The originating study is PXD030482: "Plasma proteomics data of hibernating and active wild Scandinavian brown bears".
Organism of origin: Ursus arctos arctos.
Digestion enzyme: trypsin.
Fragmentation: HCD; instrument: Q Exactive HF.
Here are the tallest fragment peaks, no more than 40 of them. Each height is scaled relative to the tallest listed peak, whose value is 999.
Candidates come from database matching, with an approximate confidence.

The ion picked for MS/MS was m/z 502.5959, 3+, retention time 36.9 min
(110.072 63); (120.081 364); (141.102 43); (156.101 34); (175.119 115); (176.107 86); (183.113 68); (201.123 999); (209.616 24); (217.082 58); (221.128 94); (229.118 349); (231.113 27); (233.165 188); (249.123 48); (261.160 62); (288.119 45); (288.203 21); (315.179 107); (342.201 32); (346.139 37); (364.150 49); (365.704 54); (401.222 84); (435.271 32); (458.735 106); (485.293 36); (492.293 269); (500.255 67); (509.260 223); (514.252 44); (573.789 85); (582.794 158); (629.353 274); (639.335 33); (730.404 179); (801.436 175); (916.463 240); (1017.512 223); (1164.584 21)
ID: DLLFTDATHGFLR
Confidence: firm
Chemical formula: C69H104N18O20
Cleavages seen: 11 of 12
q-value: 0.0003
Precursor neutral mass: 1504.766 Da
Residues whose order the peaks leave open: D1-L2
Peaks accounted for: 201.123 -> a2, 120.081 -> immonium F, 229.118 -> b2, 629.353 -> y5, 492.293 -> y4, 916.463 -> y8, 509.260 -> y9 2+, 1017.512 -> y9, 233.165 -> LF-CO internal, 730.404 -> y6, 801.436 -> y7, 582.794 -> y10 2+, 175.119 -> y1, 315.179 -> y5 2+, 458.735 -> y8 2+, 221.128 -> FT-CO internal, 573.789 -> y10-H2O 2+, 401.222 -> y7 2+, 500.255 -> y9-H2O 2+, 110.072 -> immonium H, 261.160 -> LF internal, 217.082 -> TD internal, 365.704 -> y6 2+, 364.150 -> FTD internal, 249.123 -> FT internal, 288.119 -> TDA internal, 346.139 -> FTD-H2O internal, 639.335 -> y11 2+, 435.271 -> y3, 342.201 -> b3, 231.113 -> FT-H2O internal, 1164.584 -> y10, 288.203 -> y2